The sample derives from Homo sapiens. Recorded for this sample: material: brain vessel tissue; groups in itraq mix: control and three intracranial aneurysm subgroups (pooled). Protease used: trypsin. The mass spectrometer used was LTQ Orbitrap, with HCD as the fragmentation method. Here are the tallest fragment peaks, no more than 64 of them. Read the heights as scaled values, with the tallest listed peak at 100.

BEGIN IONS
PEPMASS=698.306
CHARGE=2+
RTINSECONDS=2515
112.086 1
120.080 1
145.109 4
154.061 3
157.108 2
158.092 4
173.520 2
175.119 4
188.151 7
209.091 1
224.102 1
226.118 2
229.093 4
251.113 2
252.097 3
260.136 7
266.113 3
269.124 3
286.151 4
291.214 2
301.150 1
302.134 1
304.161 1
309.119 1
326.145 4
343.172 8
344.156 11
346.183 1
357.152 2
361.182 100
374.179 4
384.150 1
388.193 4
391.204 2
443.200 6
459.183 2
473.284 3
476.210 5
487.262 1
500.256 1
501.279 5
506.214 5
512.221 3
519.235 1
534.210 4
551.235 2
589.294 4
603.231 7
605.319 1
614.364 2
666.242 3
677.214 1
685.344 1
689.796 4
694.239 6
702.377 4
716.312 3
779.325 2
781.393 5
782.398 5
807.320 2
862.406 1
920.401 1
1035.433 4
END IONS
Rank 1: [iTRAQ4plex]-DNC[Carbamidomethyl]C[Carbamidomethyl]ILDE[Carbamidomethyl]R
P(correct): 90%
Modifications: an iTRAQ 4-plex tag on the N-terminus, carbamidomethylation on C3, carbamidomethylation on C4 and carbamidomethylation on E8; Calculated mass: 1394.6040 Da; Share of listed intensity explained: 66%; Backbone bonds with an ion: 8 of 8; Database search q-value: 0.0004; Order not fixed by the main ion series: none
Labelled peaks:
361.182: y2+
344.156: y2-NH3+
343.172: y2-H2O+
260.136: b1+
694.239: b4+
506.214: a3+
476.210: y3+
689.796: p-NH3++
175.119: y1+
1035.433: b7+
589.294: y4+
145.109: intact tag
374.179: b2+
534.210: b3+
158.092: y1-NH3+
702.377: y5+
666.242: a4+
357.152: b2-NH3+
807.320: b5+
157.108: y1-H2O+
779.325: a5+
459.183: y3-NH3+
112.086: R-NH3 immonium
862.406: y6+
346.183: a2+
920.401: b6+
677.214: b4-NH3+
685.344: y5-NH3+